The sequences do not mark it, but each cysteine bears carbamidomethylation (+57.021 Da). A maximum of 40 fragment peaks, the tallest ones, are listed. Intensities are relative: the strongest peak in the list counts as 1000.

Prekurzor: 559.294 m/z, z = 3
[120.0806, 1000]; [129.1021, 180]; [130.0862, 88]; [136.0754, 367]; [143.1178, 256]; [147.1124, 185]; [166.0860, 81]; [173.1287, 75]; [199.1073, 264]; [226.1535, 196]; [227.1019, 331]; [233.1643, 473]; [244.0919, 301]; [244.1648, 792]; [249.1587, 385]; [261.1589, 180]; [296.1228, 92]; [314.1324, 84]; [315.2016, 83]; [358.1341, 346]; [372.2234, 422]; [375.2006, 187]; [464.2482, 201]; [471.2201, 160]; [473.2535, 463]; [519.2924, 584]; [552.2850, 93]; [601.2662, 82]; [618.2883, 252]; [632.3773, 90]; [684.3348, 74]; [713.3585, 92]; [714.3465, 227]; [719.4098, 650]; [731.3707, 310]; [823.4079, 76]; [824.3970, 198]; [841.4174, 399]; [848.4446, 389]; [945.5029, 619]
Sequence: FLNENLPESIFGAPK - 99%
Modified residues: none
Formula: C78H118N18O23
Matched intensity: 82%
Bonds covered: 12 of 14
From protein: Splicing factor 3B subunit 3 (SF3B3, Q15393)
Protein positions: 842-856
Protein's organism: Homo sapiens
Stretches of unproven order: F1-L2, E4-N5
Assigned peaks: {"120.0806": "immonium F", "129.1021": "y1-H2O", "130.0862": "y1-NH3", "147.1124": "y1", "199.1073": "internal PE-CO", "226.1535": "y2-H2O", "227.1019": "internal PE", "233.1643": "a2", "244.0919": "internal NE", "244.1648": "y2", "261.1589": "b2", "296.1228": "internal PES-H2O", "314.1324": "internal PES", "315.2016": "y3", "358.1341": "internal NEN", "372.2234": "y4", "375.2006": "b3", "464.2482": "y9-H2O++", "471.2201": "internal LNEN", "473.2535": "y9++", "519.2924": "y5", "601.2662": "b5-NH3", "618.2883": "b5", "632.3773": "y6", "713.3585": "b6-H2O", "714.3465": "b6-NH3", "719.4098": "y7", "731.3707": "b6", "848.4446": "y8", "945.5029": "y9"}

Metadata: organism=Homo sapiens. Fragmentation used: HCD.